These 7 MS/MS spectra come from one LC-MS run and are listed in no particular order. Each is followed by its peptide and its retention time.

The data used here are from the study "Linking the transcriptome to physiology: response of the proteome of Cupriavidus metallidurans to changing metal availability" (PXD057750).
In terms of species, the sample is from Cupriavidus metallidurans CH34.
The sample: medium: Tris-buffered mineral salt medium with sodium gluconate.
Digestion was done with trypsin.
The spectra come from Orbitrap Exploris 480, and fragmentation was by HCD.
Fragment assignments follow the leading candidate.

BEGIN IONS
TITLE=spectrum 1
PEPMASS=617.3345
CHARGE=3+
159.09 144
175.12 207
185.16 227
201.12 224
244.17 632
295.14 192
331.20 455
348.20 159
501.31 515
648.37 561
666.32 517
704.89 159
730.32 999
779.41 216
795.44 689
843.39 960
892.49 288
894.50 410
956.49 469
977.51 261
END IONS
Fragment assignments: b6 (730.32), b7 (843.39), y7 (795.44), y2 (244.17), y6 (648.37), b6-CH4SO (666.32), y5 (501.31), b8 (956.49), y3 (331.20), y8 (894.50), b8-CH4SO (892.49), LS internal (201.12), FF internal (295.14)
Ranking:
* RM(+15.99)PVDDILVFFGLSPK | confident
tR = 156.8 min

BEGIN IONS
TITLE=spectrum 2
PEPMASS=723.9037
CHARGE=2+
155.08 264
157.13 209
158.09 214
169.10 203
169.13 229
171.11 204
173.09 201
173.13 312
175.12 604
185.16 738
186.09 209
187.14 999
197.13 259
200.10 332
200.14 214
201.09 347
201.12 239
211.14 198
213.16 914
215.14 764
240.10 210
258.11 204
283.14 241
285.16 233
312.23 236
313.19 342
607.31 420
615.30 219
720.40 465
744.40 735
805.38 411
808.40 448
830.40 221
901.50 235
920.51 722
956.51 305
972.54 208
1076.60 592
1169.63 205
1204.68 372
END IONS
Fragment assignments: a2 (215.14), y8 (920.51), y1 (175.12), y10 (1076.60), y6 (720.40), y5 (607.31), y11 (1204.68), QGV internal (285.16), y1-NH3 (158.09)
Ranking:
* IEQGVSILGEVFR | confident
tR = 126.5 min

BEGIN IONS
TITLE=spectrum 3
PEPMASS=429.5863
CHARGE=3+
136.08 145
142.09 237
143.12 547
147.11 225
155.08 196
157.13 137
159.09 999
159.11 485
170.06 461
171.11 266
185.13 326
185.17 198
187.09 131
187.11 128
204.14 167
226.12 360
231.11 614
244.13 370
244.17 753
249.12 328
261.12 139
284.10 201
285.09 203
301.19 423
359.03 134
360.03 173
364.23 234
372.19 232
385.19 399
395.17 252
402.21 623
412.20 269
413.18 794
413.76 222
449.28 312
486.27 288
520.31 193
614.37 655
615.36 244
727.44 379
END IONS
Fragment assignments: y6 (614.37), y3 (301.19), y7 (727.44), a2 (249.12), y9²⁺ (449.28), y5 (486.27), y7²⁺ (364.23), b3-H2O (372.19), y1 (147.11), y8²⁺ (413.76), y2 (204.14), y2-NH3 (187.11)
Ranking:
* EFLAVLKANPGK | confident
tR = 70.4 min

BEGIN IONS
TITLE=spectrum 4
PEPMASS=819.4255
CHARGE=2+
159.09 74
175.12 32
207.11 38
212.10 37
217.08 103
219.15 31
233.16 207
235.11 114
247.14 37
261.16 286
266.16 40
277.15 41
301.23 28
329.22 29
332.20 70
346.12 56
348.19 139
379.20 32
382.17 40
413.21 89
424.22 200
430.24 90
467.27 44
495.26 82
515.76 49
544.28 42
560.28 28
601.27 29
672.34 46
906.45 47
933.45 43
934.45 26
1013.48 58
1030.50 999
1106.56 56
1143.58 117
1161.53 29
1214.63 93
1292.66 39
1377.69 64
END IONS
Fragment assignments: y9 (1030.50), b2 (261.16), a2 (233.16), b3 (424.22), LYA internal (348.19), y10 (1143.58), YA internal (235.11), y11 (1214.63), y4 (430.24), y4-NH3 (413.21), b4 (495.26), y12 (1377.69), y9-NH3 (1013.48), y9²⁺ (515.76), y6 (672.34), a4 (467.27), y8 (933.45), y5 (544.28), LY internal (277.15), YA-CO internal (207.11), PN internal (212.10), y1 (175.12), PNFQN internal (601.27)
Ranking:
* FLYALPNFQNPTGR | confident
Probable second peptide in the scan: TDEWSLAQFFHKE, 2+, precursor 819.39. Ions: b2 (217.08), b3 (346.12), y4 (560.28), y7 (906.45), y9 (1106.56)
tR = 114.2 min

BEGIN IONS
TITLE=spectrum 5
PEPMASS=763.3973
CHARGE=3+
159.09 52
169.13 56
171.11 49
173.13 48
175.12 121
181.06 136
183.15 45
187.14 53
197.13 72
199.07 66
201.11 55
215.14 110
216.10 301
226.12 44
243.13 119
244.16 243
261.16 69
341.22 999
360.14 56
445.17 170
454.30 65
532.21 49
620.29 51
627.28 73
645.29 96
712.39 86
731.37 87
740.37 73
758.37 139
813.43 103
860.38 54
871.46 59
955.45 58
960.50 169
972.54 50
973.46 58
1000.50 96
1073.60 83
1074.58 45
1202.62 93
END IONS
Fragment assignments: y3 (341.22), b2 (216.10), y2 (244.16), PMTD internal (445.17), y8 (960.50), IE internal (243.13), IE-CO internal (215.14), y7 (813.43), PMTDSL internal (645.29), y10 (1202.62), y6 (712.39), b2-NH3 (199.07), y4 (454.30), b9 (973.46), b9-H2O (955.45), b8 (860.38), y3²⁺ (171.11), PMTDS internal (532.21), QP internal (226.12)
Ranking:
* SQPMTDSLLIELFTEELPPK | confident
tR = 168.1 min

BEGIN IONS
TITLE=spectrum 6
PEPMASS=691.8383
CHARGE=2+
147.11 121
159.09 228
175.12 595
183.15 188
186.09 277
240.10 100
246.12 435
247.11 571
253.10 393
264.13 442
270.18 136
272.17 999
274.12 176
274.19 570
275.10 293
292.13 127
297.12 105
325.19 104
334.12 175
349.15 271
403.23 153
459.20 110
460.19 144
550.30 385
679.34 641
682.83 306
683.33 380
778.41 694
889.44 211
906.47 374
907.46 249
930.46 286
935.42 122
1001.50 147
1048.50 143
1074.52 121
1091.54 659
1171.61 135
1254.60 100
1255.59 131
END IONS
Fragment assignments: y6 (778.41), y9 (1091.54), y5 (679.34), y1 (175.12), y2 (274.19), a2 (264.13), y4 (550.30), precursor-NH3²⁺ (683.33), y7 (906.47), precursor-H2O²⁺ (682.83), b2-NH3 (275.10), GQ internal (186.09), b3 (349.15), y7-NH3 (889.44), b2-H2O (274.12), y3 (403.23), b4-NH3 (460.19), b2 (292.13), y9-NH3 (1074.52), b4-H2O (459.20)
Ranking:
* QYGQQVEFEVR | confident
tR = 62.4 min

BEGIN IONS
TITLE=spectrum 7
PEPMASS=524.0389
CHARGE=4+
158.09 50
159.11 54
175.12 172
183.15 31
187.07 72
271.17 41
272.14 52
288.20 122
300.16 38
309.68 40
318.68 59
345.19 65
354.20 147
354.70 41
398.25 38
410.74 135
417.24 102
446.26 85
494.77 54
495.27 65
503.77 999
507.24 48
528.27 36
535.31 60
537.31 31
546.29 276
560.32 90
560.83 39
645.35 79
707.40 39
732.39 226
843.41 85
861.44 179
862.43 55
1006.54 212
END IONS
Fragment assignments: b9²⁺ (503.77), y4 (546.29), y6 (732.39), b9 (1006.54), y7 (861.44), y1 (175.12), b6²⁺ (354.20), b7²⁺ (410.74), y2 (288.20), y3 (417.24), b10²⁺ (560.32), y7-H2O (843.41), b8²⁺ (446.26), y5 (645.35), AD internal (187.07), b9-H2O²⁺+i (495.27), b6-H2O²⁺ (345.19), b4 (535.31), b5²⁺ (318.68), b9-H2O²⁺ (494.77), y1-NH3 (158.09), y2-NH3 (271.17), b5-H2O²⁺ (309.68), b6 (707.40), LAD internal (300.16), b3 (398.25), y4-H2O (528.27)
Ranking:
* RQLHTALADILESVEELR | confident
tR = 139.4 min